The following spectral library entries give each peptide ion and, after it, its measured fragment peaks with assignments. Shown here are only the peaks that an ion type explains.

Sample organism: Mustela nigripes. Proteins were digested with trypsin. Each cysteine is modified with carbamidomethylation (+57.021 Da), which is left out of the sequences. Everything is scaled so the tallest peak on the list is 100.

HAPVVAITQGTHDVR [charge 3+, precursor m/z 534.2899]
175.12;26 "y1+",181.11;68 "a2+",197.13;41 "PV internal",209.10;100 "b2+",230.11;5 "TQ internal",263.64;5 "y4++",
268.17;7 "APV internal",274.19;62 "y2+",288.17;5 "b6++",296.20;21 "PVV internal",367.24;31 "APVV internal",389.21;8 "y3+",
405.22;10 "b4+",457.23;7 "y8++",480.32;6 "PVVAI internal",504.30;25 "b5+",526.28;10 "y4+",547.33;6 "a6+",
549.29;8 "y10++",575.33;49 "b6+",598.82;7 "y11++",627.32;8 "y5+",684.34;49 "y6+",688.41;10 "b7+",
696.89;6 "y13++",812.40;26 "y7+",895.43;7 "y8-H2O+",896.42;7 "y8-NH3+",913.45;73 "y8+",1026.54;23 "y9+",
1097.58;29 "y10+",1196.64;24 "y11+"
P(correct): 0.99

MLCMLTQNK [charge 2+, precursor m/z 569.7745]
217.14;100 "a2+",230.11;6 "TQ internal",244.13;4 "y2-NH3+",245.13;18 "b2+",261.16;27 "y2+",264.08;10 "CM-CO internal",
274.12;8 "LC internal",292.08;21 "CM internal",371.20;7 "y3-H2O+",372.19;13 "y3-NH3+",389.21;10 "y3+",405.16;33 "b3+",
439.20;5 "y7-NH3++",447.71;5 "y7++",490.26;37 "y4+",603.35;31 "y5+",717.36;5 "y6-NH3+",734.38;27 "y6+",
877.40;5 "y7-NH3+",894.41;54 "y7+",1007.50;10 "y8+"
P(correct): 0.99

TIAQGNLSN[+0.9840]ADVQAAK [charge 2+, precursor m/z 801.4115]
187.14;88 "a2+",215.14;67 "b2+",417.24;24 "y4+",516.31;21 "y5+",631.34;20 "y6+",702.38;45 "y7+",
817.41;42 "y8+",904.44;100 "y9+",1017.52;44 "y10+",1188.58;42 "y12+"
P(correct): 0.98

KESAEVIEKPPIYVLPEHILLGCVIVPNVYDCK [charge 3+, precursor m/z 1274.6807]
240.13;6 "b2-H2O+",307.14;23 "y2+",311.17;7 "VPN internal",364.16;6 "PEH internal",387.19;6 "SAEV internal",422.17;11 "y3+",
545.25;8 "b5+",585.23;17 "y4+",589.26;8 "PNVYD internal",616.33;7 "a6+",644.32;22 "b6+",683.41;10 "PPIYVL internal",
703.41;5 "PEHILL internal",729.42;6 "a7+",757.41;25 "b7+",878.38;7 "y7-NH3+",886.45;21 "b8+",895.40;100 "y7+",
994.47;20 "y8+",1014.55;35 "b9+",1030.56;12 "b18++",1087.11;11 "b19++",1107.55;11 "y9+",1143.65;11 "b20++",
1200.19;8 "b21++",1358.24;5 "b24++",1366.66;6 "y11+",1404.75;13 "y24++",1414.77;10 "b25++",1423.67;24 "y12+",
1464.32;10 "b26++",1464.82;21 "b26++ isotope",1536.75;11 "y13+",1649.84;13 "y14+",1696.96;14 "b15+"
P(correct): 0.99

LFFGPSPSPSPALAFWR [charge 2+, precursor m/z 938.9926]
175.12;8 "y1+",185.09;22 "PS internal",224.10;5 "GPS-H2O internal",233.16;25 "a2+",242.11;9 "GPS internal",261.16;23 "b2+",
352.17;4 "FFG internal",361.20;8 "y2+",369.18;7 "PSPS internal",389.18;5 "FGPS internal",508.26;8 "y3+",522.78;19 "y9++",
579.30;10 "y4+",614.83;17 "y11++",649.34;7 "b6+",658.34;4 "y12++",692.38;5 "y5+",706.87;5 "y13++",
735.38;5 "y14++",808.92;5 "y15++",860.47;27 "y7+",947.51;9 "y8+",1044.56;70 "y9+",1131.59;23 "y10+",
1228.64;100 "y11+",1315.68;23 "y12+",1412.73;30 "y13+",1469.75;28 "y14+",1616.82;10 "y15+"
P(correct): 0.99

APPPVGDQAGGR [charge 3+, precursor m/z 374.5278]
173.06;11 "GD internal",175.12;87 "y1+",195.11;10 "PP internal",197.13;36 "PV internal",215.11;9 "y2-NH3+",232.14;14 "y2+",
244.09;6 "DQ internal",254.15;5 "PVG internal",266.15;17 "b3+",272.14;13 "y3-NH3+",289.16;100 "y3+",294.18;8 "PPV internal",
351.20;6 "PPVG internal",360.20;71 "y4+",363.20;22 "b4+",369.18;10 "PVGD internal",391.23;13 "PPPV internal",462.27;11 "b5+",
466.23;17 "PPVGD internal",468.24;5 "y10-H2O++",471.23;45 "y5-NH3+",477.24;9 "y10++",488.26;20 "y5+",519.30;9 "b6+",
563.29;9 "PPPVGD internal",634.33;10 "b7+",643.29;6 "y7-NH3+",660.31;27 "y7+",759.37;11 "y8+",856.43;15 "y9+"
P(correct): 0.99